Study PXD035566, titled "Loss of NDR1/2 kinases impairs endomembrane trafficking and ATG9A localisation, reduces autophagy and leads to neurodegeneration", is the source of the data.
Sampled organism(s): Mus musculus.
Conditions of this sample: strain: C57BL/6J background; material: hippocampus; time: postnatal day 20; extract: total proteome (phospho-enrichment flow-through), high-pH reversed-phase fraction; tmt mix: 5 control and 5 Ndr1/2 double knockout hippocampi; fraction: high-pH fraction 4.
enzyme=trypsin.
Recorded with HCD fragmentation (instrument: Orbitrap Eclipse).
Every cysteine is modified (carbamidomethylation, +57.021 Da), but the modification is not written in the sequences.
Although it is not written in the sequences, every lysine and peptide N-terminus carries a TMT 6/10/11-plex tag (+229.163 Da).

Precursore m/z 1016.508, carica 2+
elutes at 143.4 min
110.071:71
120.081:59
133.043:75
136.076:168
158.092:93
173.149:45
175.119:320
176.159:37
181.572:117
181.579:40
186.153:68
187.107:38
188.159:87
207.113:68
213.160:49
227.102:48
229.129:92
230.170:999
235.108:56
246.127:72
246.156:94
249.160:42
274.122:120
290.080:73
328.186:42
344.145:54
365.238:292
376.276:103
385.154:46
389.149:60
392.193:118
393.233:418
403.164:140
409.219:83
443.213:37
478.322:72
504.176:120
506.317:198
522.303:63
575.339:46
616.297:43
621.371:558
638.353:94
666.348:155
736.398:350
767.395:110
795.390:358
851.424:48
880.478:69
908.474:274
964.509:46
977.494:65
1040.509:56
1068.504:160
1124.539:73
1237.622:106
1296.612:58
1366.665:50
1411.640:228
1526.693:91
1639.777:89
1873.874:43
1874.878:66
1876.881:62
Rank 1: YLCELCLDDVLYAR (high)
Molecular formula: C87[13C]4H143N20[15N]O27S2
Monoisotopic mass: 2031.0008 Da
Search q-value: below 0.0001
Taxon: Mus musculus
Observed mass: 2031.001 Da
Order not shown by the fragments: none
Assignments:
110.071:71 = ?
120.081:59 = ?
133.043:75 = immonium C(cam)
136.076:168 = immonium Y
158.092:93 = y1-NH3
173.149:45 = ?
175.119:320 = y1
176.159:37 = ?
181.572:117 = ?
181.579:40 = ?
186.153:68 = ?
187.107:38 = ?
188.159:87 = ?
207.113:68 = YA-CO internal
213.160:49 = VL internal
227.102:48 = ?
229.129:92 = y2-NH3
230.170:999 = intact tag
235.108:56 = YA internal
246.127:72 = LC-CO internal
246.156:94 = y2
249.160:42 = ?
274.122:120 = LC internal
290.080:73 = CE internal
328.186:42 = DVL internal
344.145:54 = LDD internal
365.238:292 = a1
376.276:103 = ?
385.154:46 = LCE-H2O internal
389.149:60 = CLD internal
392.193:118 = y3-NH3
393.233:418 = b1
403.164:140 = LCE internal
409.219:83 = y3
443.213:37 = LDDV internal
478.322:72 = a2
504.176:120 = CLDD internal
506.317:198 = b2
522.303:63 = y4
575.339:46 = ?
616.297:43 = ?
621.371:558 = y5
638.353:94 = a3
666.348:155 = b3
736.398:350 = y6
767.395:110 = a4
795.390:358 = b4
851.424:48 = y7
880.478:69 = a5
908.474:274 = b5
964.509:46 = y8
977.494:65 = ?
1040.509:56 = a6
1068.504:160 = b6
1124.539:73 = y9
1237.622:106 = y10
1296.612:58 = b8
1366.665:50 = y11
1411.640:228 = b9
1526.693:91 = y12
1639.777:89 = y13
1873.874:43 = ?
1874.878:66 = ?
1876.881:62 = ?